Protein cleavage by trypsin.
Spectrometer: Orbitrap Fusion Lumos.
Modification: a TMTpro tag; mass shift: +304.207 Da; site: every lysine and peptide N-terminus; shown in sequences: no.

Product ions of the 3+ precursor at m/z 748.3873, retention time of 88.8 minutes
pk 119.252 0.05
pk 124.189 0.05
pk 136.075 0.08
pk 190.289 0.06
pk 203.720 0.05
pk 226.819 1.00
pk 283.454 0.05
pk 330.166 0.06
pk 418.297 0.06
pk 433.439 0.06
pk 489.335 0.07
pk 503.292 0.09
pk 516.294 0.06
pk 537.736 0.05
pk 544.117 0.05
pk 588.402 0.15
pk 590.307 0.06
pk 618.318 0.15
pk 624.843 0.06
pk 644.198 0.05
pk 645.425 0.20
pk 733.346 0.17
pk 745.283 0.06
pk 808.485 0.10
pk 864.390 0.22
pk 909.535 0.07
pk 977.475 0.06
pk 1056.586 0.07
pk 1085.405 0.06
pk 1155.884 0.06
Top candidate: LAVGYTLDELMN(+0.98)DITGGR - confident
Formula: C91[13C]7H160N22[15N]2O33S; Monoisotopic mass: 2242.1476 Da; Matched intensity: 44%; Bonds covered: 11 of 17; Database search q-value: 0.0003; Order not fixed by the main ion series: L7-E9, I14-R18
Peak identities:
mz,ion
503.29,y5
618.32,y6
733.35,y7
864.39,y8
977.48,y9
418.30,b1
489.34,b2
588.40,b3
645.43,b4
808.49,b5
909.54,b6
330.17,int TLD
136.08,immonium Y